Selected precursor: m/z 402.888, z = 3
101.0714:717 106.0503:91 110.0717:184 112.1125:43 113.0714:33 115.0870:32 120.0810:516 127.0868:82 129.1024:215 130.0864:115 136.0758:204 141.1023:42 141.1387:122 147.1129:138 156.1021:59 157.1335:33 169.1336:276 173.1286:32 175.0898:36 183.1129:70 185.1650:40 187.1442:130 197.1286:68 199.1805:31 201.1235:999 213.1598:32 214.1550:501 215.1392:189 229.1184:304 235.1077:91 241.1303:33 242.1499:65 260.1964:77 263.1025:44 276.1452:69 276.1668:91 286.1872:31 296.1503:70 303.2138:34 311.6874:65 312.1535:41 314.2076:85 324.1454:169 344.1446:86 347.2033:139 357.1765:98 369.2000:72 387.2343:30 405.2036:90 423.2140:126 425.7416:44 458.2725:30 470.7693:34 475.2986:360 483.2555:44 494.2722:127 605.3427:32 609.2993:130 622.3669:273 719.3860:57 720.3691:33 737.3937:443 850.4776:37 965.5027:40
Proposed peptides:
1) [Carbamidomethyl]-ALDIDFATRK [70%]
Observed mass: 1205.642 Da
Matched peaks: 101.07: a1, 120.08: imm F, 129.10: y1-H2O, 130.09: y1-NH3, 147.11: y1, 201.12: int. LD-CO, 214.16: a2, 229.12: int. LD, 235.11: int. DF-CO, 242.15: b2, 263.10: int. DF, 286.19: y2-NH3, 303.21: y2, 311.69: y5++, 344.14: int. DID, 357.18: b3, 369.20: y6++, 387.23: y3-NH3, 425.74: y7++, 458.27: y4-NH3, 475.30: y4, 483.26: y8++, 605.34: y5-NH3, 622.37: y5, 719.39: y6-H2O, 720.37: y6-NH3, 737.39: y6, 850.48: y7, 965.50: y8

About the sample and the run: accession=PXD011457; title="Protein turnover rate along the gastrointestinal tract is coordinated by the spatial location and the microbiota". The sample comes from Mus musculus. Sample conditions: fraction: SAX fraction pH 3. The protein sample was treated with trypsin for digestion. Precursors were fragmented using HCD.